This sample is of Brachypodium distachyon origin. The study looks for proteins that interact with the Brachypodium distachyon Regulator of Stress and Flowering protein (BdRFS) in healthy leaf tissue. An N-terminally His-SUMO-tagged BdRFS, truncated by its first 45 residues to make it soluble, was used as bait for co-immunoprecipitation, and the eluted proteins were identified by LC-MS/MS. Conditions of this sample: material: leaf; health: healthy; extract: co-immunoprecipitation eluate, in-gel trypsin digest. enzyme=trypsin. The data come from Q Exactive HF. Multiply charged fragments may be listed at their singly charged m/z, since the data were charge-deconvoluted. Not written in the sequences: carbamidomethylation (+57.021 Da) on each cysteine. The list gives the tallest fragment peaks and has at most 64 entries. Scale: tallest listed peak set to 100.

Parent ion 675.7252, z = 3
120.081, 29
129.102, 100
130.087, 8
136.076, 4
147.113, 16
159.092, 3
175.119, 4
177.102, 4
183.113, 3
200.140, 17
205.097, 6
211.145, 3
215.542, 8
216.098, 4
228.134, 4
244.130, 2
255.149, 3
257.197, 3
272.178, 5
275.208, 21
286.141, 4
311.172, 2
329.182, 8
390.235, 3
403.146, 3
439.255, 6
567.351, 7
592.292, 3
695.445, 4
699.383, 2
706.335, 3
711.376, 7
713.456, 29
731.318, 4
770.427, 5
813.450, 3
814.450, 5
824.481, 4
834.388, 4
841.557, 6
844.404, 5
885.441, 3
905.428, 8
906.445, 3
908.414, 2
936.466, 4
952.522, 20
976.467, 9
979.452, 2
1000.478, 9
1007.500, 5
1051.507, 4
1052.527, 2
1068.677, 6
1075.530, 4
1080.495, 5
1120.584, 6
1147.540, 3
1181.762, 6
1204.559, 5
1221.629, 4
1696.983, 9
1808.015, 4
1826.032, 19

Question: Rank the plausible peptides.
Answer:
* AKESAQ(+0.98)DILNLKPLIDKK (very likely, 95%)

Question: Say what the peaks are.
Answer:
* 129.102 = y1-H2O
* 130.087 = y1-NH3
* 147.113 = y1
* 183.113 = b2-NH3
* 200.140 = b2
* 244.130 = b5++
* 257.197 = y2-H2O
* 275.208 = y2
* 311.172 = b3-H2O
* 329.182 = b3
* 390.235 = y3
* 403.146 = internal SAQ(+0.98)D
* 439.255 = internal PLID
* 567.351 = internal PLIDK
* 695.445 = y6-H2O
* 713.456 = y6
* 731.318 = b7
* 841.557 = y7
* 844.404 = b8
* 1068.677 = y9
* 1181.762 = y10
* 1696.983 = y15
* 1808.015 = y16-H2O
* 1826.032 = y16

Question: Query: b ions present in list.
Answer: b2, b3, b5, b7 and b8.

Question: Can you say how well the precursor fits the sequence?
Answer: The deviation from the calculated m/z of 675.7245 is +1.0 ppm.

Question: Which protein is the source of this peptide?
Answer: Uncharacterized protein (BRADI_1g25430v3, A0A2K2DL14), residues 172 to 189.

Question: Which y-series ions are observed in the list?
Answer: y1, y2, y3, y6, y7, y9, y10, y15 and y16.